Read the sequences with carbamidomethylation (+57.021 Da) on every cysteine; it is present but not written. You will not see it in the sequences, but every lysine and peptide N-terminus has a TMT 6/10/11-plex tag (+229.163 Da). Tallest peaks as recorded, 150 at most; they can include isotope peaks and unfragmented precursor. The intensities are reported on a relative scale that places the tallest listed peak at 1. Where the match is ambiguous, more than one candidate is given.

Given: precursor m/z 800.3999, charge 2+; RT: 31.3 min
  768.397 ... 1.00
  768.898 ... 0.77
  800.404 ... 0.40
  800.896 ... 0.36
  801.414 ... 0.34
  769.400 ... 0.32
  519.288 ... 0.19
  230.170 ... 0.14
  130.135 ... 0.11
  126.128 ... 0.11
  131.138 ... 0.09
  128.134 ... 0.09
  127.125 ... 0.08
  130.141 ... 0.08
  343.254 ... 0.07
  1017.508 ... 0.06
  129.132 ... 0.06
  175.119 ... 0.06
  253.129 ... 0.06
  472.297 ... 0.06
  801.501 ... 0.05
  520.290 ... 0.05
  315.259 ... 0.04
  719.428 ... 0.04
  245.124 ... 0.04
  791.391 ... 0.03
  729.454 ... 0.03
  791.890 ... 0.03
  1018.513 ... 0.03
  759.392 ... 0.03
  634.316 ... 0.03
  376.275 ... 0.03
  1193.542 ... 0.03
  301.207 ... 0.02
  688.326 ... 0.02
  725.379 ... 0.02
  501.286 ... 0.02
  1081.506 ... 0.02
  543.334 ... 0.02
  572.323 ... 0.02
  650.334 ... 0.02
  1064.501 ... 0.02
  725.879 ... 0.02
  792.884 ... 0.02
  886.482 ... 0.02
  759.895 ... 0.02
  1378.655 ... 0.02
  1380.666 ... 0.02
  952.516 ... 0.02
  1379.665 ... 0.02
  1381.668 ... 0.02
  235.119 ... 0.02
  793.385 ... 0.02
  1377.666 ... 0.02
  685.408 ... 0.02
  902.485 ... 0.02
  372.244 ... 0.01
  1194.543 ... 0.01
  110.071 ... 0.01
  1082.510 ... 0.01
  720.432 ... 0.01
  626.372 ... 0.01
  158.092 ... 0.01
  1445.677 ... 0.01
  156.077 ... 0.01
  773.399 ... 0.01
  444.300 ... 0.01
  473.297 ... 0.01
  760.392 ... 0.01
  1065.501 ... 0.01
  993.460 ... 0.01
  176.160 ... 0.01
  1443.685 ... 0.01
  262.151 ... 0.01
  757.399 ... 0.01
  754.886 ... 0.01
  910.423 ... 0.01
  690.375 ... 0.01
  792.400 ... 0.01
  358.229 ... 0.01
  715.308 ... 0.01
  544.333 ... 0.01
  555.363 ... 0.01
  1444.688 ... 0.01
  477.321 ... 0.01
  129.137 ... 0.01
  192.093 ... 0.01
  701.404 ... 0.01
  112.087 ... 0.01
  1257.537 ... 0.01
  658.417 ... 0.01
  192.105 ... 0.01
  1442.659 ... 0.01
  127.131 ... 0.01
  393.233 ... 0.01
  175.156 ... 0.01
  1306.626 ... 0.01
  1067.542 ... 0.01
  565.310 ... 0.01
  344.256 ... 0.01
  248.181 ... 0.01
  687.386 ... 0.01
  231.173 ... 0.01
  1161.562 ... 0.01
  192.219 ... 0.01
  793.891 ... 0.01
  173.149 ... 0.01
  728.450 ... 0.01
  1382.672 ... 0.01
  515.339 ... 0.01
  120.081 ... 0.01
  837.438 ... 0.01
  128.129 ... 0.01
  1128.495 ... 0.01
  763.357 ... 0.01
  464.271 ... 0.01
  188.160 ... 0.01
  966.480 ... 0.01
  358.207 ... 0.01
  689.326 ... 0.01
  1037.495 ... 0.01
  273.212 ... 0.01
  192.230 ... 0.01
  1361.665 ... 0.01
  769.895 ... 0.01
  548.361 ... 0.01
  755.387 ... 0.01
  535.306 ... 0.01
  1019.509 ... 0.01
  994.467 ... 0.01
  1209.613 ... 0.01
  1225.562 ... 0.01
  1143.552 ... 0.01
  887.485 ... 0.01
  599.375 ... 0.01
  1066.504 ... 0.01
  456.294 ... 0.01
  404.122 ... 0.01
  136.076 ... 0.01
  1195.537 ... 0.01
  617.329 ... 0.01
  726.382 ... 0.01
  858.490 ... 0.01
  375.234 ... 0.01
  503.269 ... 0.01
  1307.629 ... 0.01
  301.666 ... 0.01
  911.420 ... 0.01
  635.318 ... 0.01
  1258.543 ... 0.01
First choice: IEAM[Oxidation]FEDGSISR, probability 0.99
Modifications: oxidation on M4
Molecular formula: C65[13C]4H111N16[15N]O24S
Monoisotopic mass: 1598.7813 Da
Error: +2.5 ppm
Explained intensity: 65%
Bonds covered: 10 of 11
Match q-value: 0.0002
From protein: Small ribosomal subunit protein uS2 (rpsB, A0A6P1ZKW0)
Taxon: Oceanidesulfovibrio marinus
Precursor neutral mass: 1598.785 Da
Residues the ladder does not order: G8-S9
Fragment annotation:
- y1, 175.119
- y2, 262.151
- y3, 375.234
- y5, 519.288
- y6, 634.316
- y7, 763.357
- y8, 910.423
- y10, 1128.495
- y11, 1257.537
- b1, 343.254
- b2, 472.297
- b3, 543.334
- b4, 690.375
- b5, 837.438
- b6, 966.480
- b7, 1081.506
- b9, 1225.562
- y1-NH3, 158.092
- y2-NH3, 245.124
- y3-NH3, 358.207
- y9-CH4SO, 993.460
- y10-CH4SO, 1064.501
- y11-CH4SO, 1193.542
- b4-CH4SO, 626.372
- b6-CH4SO, 902.485
- b7-CH4SO, 1017.508
- b9-CH4SO, 1161.562
- a1, 315.259
- a2, 444.300
- a3, 515.339
- precursor-CH4SO++, 768.397
- precursor-H2O++, 791.391
- imm. R-NH3, 112.087
- imm. F, 120.081
- cleaved tag, 230.170
- tag reporter, 126.128
- tag reporter, 127.125
- tag reporter, 127.131
- tag reporter, 128.129
- tag reporter, 128.134
- tag reporter, 129.132
- tag reporter, 129.137
- tag reporter, 130.135
- tag reporter, 130.141
- tag reporter, 131.138
- cleaved tag isotope, 231.173
- b1 isotope, 344.256
- b2 isotope, 473.297
- y5 isotope, 520.290
- b3 isotope, 544.333
- y6 isotope, 635.318
- precursor-CH4SO++ isotope, 768.898
- precursor-CH4SO++ 2nd isotope, 769.400
- precursor-CH4SO++ 3rd isotope, 769.895
- precursor-H2O++ isotope, 791.890
- y8 isotope, 911.420
- y9-CH4SO isotope, 994.467
- b7-CH4SO isotope, 1018.513
- b7-CH4SO 2nd isotope, 1019.509
- y10-CH4SO isotope, 1065.501
- y10-CH4SO 2nd isotope, 1066.504
- b7 isotope, 1082.510
- y11-CH4SO isotope, 1194.543
- y11-CH4SO 2nd isotope, 1195.537
- y11 isotope, 1258.543

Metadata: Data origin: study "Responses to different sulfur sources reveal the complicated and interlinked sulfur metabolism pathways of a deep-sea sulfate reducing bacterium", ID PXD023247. Species: Oceanidesulfovibrio marinus. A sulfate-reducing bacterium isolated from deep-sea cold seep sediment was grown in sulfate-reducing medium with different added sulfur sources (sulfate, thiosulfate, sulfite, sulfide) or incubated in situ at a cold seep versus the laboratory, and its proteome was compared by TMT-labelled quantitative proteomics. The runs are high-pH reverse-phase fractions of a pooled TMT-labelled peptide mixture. Sample details: run type: fraction series; strain: CS1; material: cells. Peptides were produced with trypsin as the protease. Measured on Q Exactive Plus (HCD).